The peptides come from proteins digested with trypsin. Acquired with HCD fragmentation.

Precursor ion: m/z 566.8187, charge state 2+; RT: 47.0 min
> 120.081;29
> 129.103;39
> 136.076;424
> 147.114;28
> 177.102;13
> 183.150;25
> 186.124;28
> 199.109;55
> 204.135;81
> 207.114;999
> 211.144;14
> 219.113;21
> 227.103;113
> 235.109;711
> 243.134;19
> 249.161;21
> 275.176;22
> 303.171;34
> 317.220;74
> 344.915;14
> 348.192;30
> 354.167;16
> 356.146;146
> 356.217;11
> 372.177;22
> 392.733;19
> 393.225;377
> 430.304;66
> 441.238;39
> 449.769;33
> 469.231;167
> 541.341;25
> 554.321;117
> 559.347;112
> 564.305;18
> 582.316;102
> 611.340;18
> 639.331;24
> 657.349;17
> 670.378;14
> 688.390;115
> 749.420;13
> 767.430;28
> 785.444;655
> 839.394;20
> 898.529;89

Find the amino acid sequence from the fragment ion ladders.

The precursor sits at m/z 566.8187 with charge 2+, so the neutral mass is 1131.623 Da.

y series from the C-terminal end, starting value H2O + H+ (19.018):
y1 147.114: +128.096 = K
y2 204.135: +57.021 = G
y3 317.220: +113.085 = L/I
y4 430.304: +113.084 = L/I
y5 559.347: +129.043 = E
y6 688.390: +129.043 = a mass that would fit E
y7 785.444: +97.054 = P
y8 898.529: +113.085 = L/I
Subtracting the last y ion from MH+: 234.10 = a gap that fits A + Y, or F + S, or H + P (order open)

b ions: N-terminus first, starting mass one proton (1.007):
b2 235.109: +234.102 = a gap that fits A + Y, or F + S, or H + P (order open)
b3 348.192: +113.083 = L/I

Result: {234.102}LP{129.043}ELLGK, incomplete where a mass is shown. Leu and Ile weigh the same, so both are written L.

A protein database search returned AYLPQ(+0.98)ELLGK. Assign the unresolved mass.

The gap of 234.102 is AY, calculated 234.100.
The gap of 129.043 is Q(+0.98), calculated 129.043.
Calculated mass 1131.618 Da; observed 1131.623 Da.

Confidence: 0.99
Matched peaks:
| m/z | ion |
|---|---|
| 207.114 | a2 |
| 235.109 | b2 |
| 785.444 | y7 |
| 136.076 | immonium Y |
| 393.225 | y7++ |
| 469.231 | int(LPQ(+0.98)E) |
| 356.146 | int(PQ(+0.98)E) |
| 688.390 | y6 |
| 227.103 | int(PQ(+0.98)) |
| 559.347 | y5 |
| 582.316 | int(PQ(+0.98)ELL) |
| 898.529 | y8 |
| 204.135 | y2 |
| 317.220 | y3 |
| 430.304 | y4 |
| 199.109 | int(PQ(+0.98)-CO) |
| 129.103 | y1-H2O |
| 449.769 | y8++ |
| 348.192 | b3 |
| 767.430 | y7-H2O |
| 186.124 | y2-H2O |
| 147.114 | y1 |
| 541.341 | y5-H2O |
| 183.150 | int(LP-CO) |
| 372.177 | int(Q(+0.98)EL) |
| 243.134 | int(EL) |
| 354.167 | int(Q(+0.98)EL-H2O) |
| 670.378 | y6-H2O |
| 211.144 | int(LP) |
| 356.217 | int(ELL) |